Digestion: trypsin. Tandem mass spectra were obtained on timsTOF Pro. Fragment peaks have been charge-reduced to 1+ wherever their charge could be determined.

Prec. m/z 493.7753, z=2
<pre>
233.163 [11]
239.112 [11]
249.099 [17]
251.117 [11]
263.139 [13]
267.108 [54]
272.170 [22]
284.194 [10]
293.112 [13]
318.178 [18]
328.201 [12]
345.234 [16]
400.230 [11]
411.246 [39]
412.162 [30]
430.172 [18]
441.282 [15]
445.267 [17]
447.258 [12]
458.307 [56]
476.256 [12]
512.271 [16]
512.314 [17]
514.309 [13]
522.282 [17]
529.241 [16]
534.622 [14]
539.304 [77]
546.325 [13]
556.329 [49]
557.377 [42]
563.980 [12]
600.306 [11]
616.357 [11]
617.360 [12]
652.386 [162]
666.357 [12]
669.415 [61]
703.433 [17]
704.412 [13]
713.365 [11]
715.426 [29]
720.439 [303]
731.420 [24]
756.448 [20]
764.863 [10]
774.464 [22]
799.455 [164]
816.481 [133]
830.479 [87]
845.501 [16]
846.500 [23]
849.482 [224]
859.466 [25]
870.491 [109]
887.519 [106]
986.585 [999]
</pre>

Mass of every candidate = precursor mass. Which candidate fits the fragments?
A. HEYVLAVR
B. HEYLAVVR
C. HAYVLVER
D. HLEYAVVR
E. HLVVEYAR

HEYVLAVR, listed as A.

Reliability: 0.99
Ions assigned: 720.439 (y6) | 849.482 (y7) | 458.307 (y4) | 267.108 (b2) | 557.377 (y5) | 412.162 (b3-18) | 430.172 (b3) | 249.099 (b2-18) | 529.241 (b4) | 441.282 (y4-17) | 328.201 (y3-17) | 447.258 (int(YVLA)) | 239.112 (a2) | 713.365 (b6) | 284.194 (int(VLA))